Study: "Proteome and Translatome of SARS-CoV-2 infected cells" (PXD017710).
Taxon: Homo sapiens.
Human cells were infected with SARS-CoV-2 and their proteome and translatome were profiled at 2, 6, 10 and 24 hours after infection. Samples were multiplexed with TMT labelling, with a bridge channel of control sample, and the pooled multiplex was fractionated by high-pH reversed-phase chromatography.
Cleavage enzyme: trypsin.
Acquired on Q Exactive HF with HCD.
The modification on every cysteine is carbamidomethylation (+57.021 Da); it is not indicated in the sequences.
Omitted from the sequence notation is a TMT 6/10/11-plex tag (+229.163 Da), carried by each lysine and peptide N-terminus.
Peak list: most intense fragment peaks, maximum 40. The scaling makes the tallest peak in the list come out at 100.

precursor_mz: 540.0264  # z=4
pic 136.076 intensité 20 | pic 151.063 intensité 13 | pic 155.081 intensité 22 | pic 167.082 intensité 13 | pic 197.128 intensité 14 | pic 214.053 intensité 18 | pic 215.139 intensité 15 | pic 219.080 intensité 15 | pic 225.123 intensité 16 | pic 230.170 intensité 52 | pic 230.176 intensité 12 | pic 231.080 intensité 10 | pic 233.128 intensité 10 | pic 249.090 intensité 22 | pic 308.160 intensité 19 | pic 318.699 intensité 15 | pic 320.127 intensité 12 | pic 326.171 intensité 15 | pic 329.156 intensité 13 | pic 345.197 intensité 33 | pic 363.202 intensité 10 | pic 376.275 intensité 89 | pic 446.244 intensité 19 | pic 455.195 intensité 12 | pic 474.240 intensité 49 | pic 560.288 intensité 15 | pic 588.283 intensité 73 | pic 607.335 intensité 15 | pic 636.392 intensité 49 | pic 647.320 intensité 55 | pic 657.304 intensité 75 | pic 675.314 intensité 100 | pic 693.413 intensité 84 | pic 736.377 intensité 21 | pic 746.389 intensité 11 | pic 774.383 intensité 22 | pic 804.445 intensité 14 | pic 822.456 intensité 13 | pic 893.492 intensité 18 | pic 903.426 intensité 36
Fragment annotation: 376.275 -> y1 +K | 636.392 -> y3 +PY | 318.699 -> y3^2 | 693.413 -> y4 +G | 822.456 -> y5 +E | 893.492 -> y6 +A | 345.197 -> b1 +D | 474.240 -> b2 +E | 588.283 -> b3 +N | 675.314 -> b4 +S | 774.383 -> b5 +V | 903.426 -> b6 +E | 804.445 -> y5-18 | 657.304 -> b4-18 | 446.244 -> a2 | 560.288 -> a3 | 647.320 -> a4 | 746.389 -> a5 | 155.081 -> int(GP) | 197.128 -> int(LT-18) | 215.139 -> int(LT) | 219.080 -> int(M[Oxidation]A) | 231.080 -> int(TM[Oxidation]-18) | 249.090 -> int(TM[Oxidation]) | 320.127 -> int(TM[Oxidation]A) | 136.076 -> Imm-Y | 230.170 -> cleaved tag
Top hit: DENSVELTM[Oxidation]AEGPYK
Assignment confidence: 99%
Mods: oxidation on M9
Formula: C87[13C]8H151N19[15N]2O33S
Calculated mass: 2156.0713 Da
Error: +2.4 ppm
Share of listed intensity explained: 84%
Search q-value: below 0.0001
Protein: Neutral alpha-glucosidase AB (GANAB, Q14697)
Residues: 134-148
Taxon: Homo sapiens
Residues whose order the peaks leave open: L7-M9, P13-Y14